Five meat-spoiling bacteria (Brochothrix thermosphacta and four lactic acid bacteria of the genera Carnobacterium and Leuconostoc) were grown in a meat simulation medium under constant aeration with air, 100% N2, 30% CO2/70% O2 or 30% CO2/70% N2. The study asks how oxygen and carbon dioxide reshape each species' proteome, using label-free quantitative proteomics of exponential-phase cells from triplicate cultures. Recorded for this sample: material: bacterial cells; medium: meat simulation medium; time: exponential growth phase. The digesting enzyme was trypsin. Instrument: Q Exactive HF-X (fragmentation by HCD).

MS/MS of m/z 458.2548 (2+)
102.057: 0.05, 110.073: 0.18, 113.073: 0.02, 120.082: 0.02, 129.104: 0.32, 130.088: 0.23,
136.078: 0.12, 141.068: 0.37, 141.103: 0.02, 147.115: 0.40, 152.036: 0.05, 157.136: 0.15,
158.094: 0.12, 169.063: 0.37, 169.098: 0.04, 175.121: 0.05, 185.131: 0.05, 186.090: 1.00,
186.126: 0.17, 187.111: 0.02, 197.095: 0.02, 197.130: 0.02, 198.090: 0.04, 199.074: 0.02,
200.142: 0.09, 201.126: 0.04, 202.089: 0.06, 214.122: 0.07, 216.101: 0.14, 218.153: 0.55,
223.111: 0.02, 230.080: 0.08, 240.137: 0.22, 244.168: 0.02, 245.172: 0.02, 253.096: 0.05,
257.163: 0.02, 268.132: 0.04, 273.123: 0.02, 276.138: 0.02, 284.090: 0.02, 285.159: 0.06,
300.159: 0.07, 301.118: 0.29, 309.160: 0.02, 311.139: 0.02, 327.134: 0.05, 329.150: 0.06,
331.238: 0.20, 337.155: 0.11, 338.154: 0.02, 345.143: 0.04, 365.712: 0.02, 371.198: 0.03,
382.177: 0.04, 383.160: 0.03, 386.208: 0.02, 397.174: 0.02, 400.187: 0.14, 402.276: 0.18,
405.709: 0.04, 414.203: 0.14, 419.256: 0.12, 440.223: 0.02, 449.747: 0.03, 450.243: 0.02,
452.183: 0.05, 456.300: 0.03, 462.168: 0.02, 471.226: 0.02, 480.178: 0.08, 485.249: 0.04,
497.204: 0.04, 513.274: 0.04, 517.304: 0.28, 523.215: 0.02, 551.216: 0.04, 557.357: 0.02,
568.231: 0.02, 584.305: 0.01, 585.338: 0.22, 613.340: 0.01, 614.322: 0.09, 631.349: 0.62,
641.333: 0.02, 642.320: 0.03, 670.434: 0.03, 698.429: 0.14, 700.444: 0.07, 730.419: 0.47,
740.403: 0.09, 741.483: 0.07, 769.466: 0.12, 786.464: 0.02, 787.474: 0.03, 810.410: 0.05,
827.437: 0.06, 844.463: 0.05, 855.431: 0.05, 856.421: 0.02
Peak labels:
129.104 → y1-H2O
130.088 → y1-NH3
147.115 → y1
157.136 → int. AI-CO
158.094 → a2
169.063 → b2-NH3
185.131 → int. AI
186.090 → b2
186.126 → int. NV-CO
200.142 → y2-H2O
201.126 → y2-NH3
214.122 → int. NV
218.153 → y2
230.080 → int. ND
257.163 → a3
268.132 → b3-NH3
285.159 → b3
300.159 → int. DAI
301.118 → int. NDA
329.150 → int. VND
331.238 → y3
365.712 → y7(2+)
371.198 → int. DAIA
382.177 → b4-NH3
400.187 → int. VNDA
402.276 → y4
414.203 → int. NDAI
497.204 → b5-NH3
517.304 → y5
613.340 → y6-H2O
614.322 → y6-NH3
631.349 → y6
730.419 → y7
827.437 → y8-NH3
844.463 → y8
First choice: ANVNDAIAK (99%)
Modified residues: none | Elemental formula: C38H66N12O14 | Intensity explained: 65% | Termini: one end was not made by the enzyme